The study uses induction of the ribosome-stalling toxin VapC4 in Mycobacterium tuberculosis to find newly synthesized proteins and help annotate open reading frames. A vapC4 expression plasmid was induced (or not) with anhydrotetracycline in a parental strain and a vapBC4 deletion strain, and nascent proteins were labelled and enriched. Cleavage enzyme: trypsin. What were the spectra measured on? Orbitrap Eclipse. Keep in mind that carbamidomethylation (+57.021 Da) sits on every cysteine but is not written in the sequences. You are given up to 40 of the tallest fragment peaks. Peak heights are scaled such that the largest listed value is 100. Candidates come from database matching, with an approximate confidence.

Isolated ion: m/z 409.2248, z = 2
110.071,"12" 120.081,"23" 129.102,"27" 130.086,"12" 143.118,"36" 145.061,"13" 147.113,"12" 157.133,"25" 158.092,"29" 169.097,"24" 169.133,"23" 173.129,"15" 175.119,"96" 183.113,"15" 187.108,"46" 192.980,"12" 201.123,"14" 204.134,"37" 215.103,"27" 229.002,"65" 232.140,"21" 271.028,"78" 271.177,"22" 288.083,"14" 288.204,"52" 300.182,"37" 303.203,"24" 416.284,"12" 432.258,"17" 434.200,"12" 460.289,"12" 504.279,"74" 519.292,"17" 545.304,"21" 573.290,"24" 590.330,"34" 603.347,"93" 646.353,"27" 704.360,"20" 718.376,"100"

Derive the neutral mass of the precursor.
816.435 Da, obtained as 2 × (m/z − 1.00728).

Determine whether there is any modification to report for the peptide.
None to report.

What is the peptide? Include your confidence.
VDVSELR (confidence 0.95)

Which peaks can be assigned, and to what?
718.376 = y6; 175.119 = y1; 603.347 = y5; 504.279 = y4; 288.204 = y2; 187.108 = a2; 158.092 = y1-NH3; 215.103 = b2; 271.177 = y2-NH3